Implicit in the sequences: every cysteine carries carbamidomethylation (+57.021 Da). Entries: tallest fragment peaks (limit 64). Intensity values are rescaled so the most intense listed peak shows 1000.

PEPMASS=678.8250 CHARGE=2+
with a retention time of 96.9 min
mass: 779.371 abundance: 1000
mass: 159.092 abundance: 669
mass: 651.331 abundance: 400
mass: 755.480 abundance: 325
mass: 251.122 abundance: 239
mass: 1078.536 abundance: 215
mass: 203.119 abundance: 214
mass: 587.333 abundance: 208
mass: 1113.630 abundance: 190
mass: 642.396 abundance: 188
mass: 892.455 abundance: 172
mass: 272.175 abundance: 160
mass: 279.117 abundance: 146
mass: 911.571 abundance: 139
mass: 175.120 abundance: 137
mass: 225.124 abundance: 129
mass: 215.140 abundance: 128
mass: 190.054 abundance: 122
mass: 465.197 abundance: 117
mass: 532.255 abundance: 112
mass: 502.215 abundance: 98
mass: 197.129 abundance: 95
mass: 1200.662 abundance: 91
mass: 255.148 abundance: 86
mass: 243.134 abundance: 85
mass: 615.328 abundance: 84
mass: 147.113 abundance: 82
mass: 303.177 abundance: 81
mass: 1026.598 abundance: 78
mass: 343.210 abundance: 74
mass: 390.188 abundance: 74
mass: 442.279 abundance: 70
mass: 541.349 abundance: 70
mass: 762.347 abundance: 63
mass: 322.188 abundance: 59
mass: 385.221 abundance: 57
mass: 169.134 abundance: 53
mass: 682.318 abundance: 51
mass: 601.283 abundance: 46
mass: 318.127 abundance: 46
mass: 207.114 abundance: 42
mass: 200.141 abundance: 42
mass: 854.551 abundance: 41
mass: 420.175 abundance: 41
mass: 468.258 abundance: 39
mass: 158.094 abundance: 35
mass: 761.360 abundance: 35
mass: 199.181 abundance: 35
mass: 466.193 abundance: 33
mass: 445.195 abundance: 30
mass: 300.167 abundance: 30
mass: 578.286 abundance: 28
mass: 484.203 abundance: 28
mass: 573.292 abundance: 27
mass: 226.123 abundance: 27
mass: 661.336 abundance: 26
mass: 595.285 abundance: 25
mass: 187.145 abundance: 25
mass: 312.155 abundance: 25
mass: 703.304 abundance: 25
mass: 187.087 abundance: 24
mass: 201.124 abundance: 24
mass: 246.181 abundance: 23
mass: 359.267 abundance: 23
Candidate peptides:
#1 FMWLPSYEQR 99%
Elemental formula: C64H89N15O16S | Calculated mass: 1355.6332 Da | Precursor mass error: +1.6 ppm | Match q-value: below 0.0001 | Stretches of unproven order: F1-M2, Y7-E8
Fragment assignments:
mass: 779.371 abundance: 1000 label: y6
mass: 159.092 abundance: 669 label: Imm-W
mass: 651.331 abundance: 400 label: unassigned
mass: 755.480 abundance: 325 label: unassigned
mass: 251.122 abundance: 239 label: a2
mass: 1078.536 abundance: 215 label: y8
mass: 203.119 abundance: 214 label: unassigned
mass: 587.333 abundance: 208 label: unassigned
mass: 1113.630 abundance: 190 label: unassigned
mass: 642.396 abundance: 188 label: unassigned
mass: 892.455 abundance: 172 label: y7
mass: 272.175 abundance: 160 label: unassigned
mass: 279.117 abundance: 146 label: b2
mass: 911.571 abundance: 139 label: unassigned
mass: 175.120 abundance: 137 label: y1
mass: 225.124 abundance: 129 label: unassigned
mass: 215.140 abundance: 128 label: unassigned
mass: 190.054 abundance: 122 label: unassigned
mass: 465.197 abundance: 117 label: b3
mass: 532.255 abundance: 112 label: unassigned
mass: 502.215 abundance: 98 label: unassigned
mass: 197.129 abundance: 95 label: unassigned
mass: 1200.662 abundance: 91 label: unassigned
mass: 255.148 abundance: 86 label: unassigned
mass: 243.134 abundance: 85 label: unassigned
mass: 615.328 abundance: 84 label: unassigned
mass: 147.113 abundance: 82 label: unassigned
mass: 303.177 abundance: 81 label: y2
mass: 1026.598 abundance: 78 label: unassigned
mass: 343.210 abundance: 74 label: unassigned
mass: 390.188 abundance: 74 label: y6²⁺
mass: 442.279 abundance: 70 label: unassigned
mass: 541.349 abundance: 70 label: unassigned
mass: 762.347 abundance: 63 label: y6-NH3
mass: 322.188 abundance: 59 label: unassigned
mass: 385.221 abundance: 57 label: unassigned
mass: 169.134 abundance: 53 label: unassigned
mass: 682.318 abundance: 51 label: y5
mass: 601.283 abundance: 46 label: unassigned
mass: 318.127 abundance: 46 label: int(MW)
mass: 207.114 abundance: 42 label: unassigned
mass: 200.141 abundance: 42 label: unassigned
mass: 854.551 abundance: 41 label: unassigned
mass: 420.175 abundance: 41 label: unassigned
mass: 468.258 abundance: 39 label: unassigned
mass: 158.094 abundance: 35 label: y1-NH3
mass: 761.360 abundance: 35 label: y6-H2O
mass: 199.181 abundance: 35 label: unassigned
mass: 466.193 abundance: 33 label: unassigned
mass: 445.195 abundance: 30 label: unassigned
mass: 300.167 abundance: 30 label: unassigned
mass: 578.286 abundance: 28 label: b4
mass: 484.203 abundance: 28 label: unassigned
mass: 573.292 abundance: 27 label: unassigned
mass: 226.123 abundance: 27 label: unassigned
mass: 661.336 abundance: 26 label: unassigned
mass: 595.285 abundance: 25 label: y4
mass: 187.145 abundance: 25 label: unassigned
mass: 312.155 abundance: 25 label: unassigned
mass: 703.304 abundance: 25 label: unassigned
mass: 187.087 abundance: 24 label: unassigned
mass: 201.124 abundance: 24 label: unassigned
mass: 246.181 abundance: 23 label: unassigned
mass: 359.267 abundance: 23 label: unassigned

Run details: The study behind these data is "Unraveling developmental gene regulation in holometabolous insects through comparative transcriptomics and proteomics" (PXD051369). Sample from Bombyx mori. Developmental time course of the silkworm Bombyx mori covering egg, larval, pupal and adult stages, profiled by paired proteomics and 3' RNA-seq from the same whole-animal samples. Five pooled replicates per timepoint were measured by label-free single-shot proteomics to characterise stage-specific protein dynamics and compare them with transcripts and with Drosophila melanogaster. Experimental condition: material: whole animal; time: pupa, day 3 post-pupation; stage: pupa. Cleaved with trypsin. MS/MS on Orbitrap Exploris 480, fragmentation by HCD.